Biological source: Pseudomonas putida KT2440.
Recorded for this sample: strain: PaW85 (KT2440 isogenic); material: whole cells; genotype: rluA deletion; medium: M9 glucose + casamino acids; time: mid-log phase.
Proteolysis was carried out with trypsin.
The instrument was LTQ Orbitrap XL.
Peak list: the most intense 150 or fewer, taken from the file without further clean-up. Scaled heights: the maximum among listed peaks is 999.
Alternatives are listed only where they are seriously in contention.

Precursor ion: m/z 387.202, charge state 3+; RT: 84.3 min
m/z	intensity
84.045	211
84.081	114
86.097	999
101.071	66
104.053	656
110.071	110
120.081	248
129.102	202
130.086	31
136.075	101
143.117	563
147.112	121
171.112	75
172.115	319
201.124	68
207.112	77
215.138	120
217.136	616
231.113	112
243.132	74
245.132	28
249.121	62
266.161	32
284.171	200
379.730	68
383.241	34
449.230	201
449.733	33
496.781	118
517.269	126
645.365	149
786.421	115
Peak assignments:
- y1 +K, 147.112
- y2 +H, 284.171
- y3 +V, 383.241
- y6 +FQQ, 786.421
- b2 +MI, 245.132
- y1-H2O, 129.102
- y1-NH3, 130.086
- y2-H2O, 266.161
- y7-H2O(2+), 449.230
- a2, 217.136
- internal IE-CO, 215.138
- internal IE, 243.132
- Imm-E-H2O, 84.045
- Imm-K-NH3, 84.081
- Imm-L/I, 86.097
- Imm-Q, 101.071
- Imm-M, 104.053
- Imm-H, 110.071
- Imm-F, 120.081
- y7-H2O(2+) M+1, 449.733
Top candidate: MIEFQQVHK (0.99)
Mods: none
Formula: C52H82N14O14S
Theoretical neutral mass: 1158.5856 Da
Share of listed intensity explained: 70%
Bond coverage: 5 of 8
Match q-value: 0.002
Protein: Methionine import ATP-binding protein MetN 1 (metN1, Q88RL5)
Organism: Pseudomonas putida
Neutral mass: 1158.584 Da
Stretches of unproven order: M1-I2, F4-Q6